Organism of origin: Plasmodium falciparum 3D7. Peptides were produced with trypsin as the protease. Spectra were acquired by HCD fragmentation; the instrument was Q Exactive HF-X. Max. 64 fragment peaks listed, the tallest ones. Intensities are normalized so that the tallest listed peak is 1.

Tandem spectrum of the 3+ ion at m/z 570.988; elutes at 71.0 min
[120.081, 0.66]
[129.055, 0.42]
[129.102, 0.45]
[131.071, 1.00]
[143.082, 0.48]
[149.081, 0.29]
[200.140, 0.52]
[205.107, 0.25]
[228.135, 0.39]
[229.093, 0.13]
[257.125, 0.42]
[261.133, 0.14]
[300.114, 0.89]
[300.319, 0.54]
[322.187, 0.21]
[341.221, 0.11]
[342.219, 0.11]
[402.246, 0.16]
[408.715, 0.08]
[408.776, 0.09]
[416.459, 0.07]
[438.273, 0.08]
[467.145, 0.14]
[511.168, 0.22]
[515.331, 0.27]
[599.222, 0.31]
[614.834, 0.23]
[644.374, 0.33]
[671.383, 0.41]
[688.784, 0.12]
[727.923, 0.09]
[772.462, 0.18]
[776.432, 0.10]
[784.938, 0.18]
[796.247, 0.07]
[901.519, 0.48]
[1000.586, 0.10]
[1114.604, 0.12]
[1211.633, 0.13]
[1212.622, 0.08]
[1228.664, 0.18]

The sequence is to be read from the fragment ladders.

The precursor ion (m/z 570.988, charge 3+) has a neutral mass of 1709.942 Da.

y ions, from the C-terminus, starting at water plus a proton (19.018):
y(n) 402.246: +383.228 = a gap of unknown composition
y(n) 515.331: +113.085 = L/I
y(n) 644.374: +129.043 = E
y(n) 772.462: +128.088 = K
y(n) 901.519: +129.057 = E
y(n) 1000.586: +99.067 = V
y(n) 1228.664: +228.078 = a mass that would fit M + P, or N + N
Taking the last y ion from MH+ leaves 482.29 = a gap of unknown composition

Stepping through the b ions from the N-terminus, beginning from a proton (1.007):
b2 143.082: +142.075 = perhaps A + A
b3 257.125: +114.043 = N

Joining the ladders at b 257.125 and y 1228.664: 226.17 = perhaps L/I + L/I

That gives [gap 142.075]N[gap 226.17][gap 228.078]VEKEL[gap 383.228]; these steps do not settle the rest. Any L could be I.

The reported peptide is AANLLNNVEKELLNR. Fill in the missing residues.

142.075 = AA (calculated 142.074)
226.17 = LL (calculated 226.168)
228.078 = NN (calculated 228.086)
383.228 = LNR (calculated 383.228)
Whole peptide: calculated 1709.942 Da, measured 1709.942.

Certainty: 99%
Assignments: {"y7": 901.519, "b2": 143.082, "b3": 257.125, "y11^2+": 671.383, "y5": 644.374, "y4": 515.331, "y10^2+": 614.834, "y13^2+": 784.938, "y10": 1228.664, "y6": 772.462, "y3": 402.246, "y10-NH3": 1211.633, "y9": 1114.604, "int(NLL)": 341.221, "y8": 1000.586, "y13-NH3^2+": 776.432, "y12^2+": 727.923}